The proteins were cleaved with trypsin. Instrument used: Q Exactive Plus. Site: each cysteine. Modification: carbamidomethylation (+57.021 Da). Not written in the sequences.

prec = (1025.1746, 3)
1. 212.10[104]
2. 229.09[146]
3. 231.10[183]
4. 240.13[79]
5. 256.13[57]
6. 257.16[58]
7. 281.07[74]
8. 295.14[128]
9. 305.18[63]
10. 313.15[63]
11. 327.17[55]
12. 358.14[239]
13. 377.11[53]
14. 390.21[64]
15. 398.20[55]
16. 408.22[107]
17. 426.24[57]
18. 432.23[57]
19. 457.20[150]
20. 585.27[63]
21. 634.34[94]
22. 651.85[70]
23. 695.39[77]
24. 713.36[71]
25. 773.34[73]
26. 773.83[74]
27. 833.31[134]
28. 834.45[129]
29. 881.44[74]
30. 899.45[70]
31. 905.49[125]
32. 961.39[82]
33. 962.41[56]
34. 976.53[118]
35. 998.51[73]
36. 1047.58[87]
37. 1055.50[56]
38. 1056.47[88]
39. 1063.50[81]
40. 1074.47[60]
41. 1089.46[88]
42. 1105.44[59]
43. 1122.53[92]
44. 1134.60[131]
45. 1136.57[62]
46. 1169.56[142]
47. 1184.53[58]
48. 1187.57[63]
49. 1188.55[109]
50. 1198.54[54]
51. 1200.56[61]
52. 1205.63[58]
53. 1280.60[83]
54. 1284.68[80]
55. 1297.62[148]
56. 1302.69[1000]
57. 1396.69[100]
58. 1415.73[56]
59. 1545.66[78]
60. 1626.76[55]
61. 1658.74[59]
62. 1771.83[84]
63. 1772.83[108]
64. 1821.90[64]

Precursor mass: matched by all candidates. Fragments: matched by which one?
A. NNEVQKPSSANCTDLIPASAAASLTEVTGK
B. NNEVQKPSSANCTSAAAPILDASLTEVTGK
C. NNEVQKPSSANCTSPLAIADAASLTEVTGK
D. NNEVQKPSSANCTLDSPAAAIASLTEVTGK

A, namely NNEVQKPSSANCTDLIPASAAASLTEVTGK.

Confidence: confident
Ion assignments: 229.09 [b2], 231.10 [internal TE], 256.13 [internal PAS], 257.16 [internal QK], 305.18 [y3], 327.17 [internal PASA], 358.14 [b3], 377.11 [internal CTD], 398.20 [internal PASAA], 457.20 [b4], 634.34 [y6], 651.85 [y14++], 713.36 [b6], 773.34 [b14++], 834.45 [y8], 905.49 [y9], 976.53 [y10], 1047.58 [y11], 1055.50 [b10], 1134.60 [y12], 1169.56 [b11], 1205.63 [y13], 1284.68 [y14-H2O], 1302.69 [y14], 1545.66 [b14], 1658.74 [b15], 1771.83 [b16], 1772.83 [b16 M+1]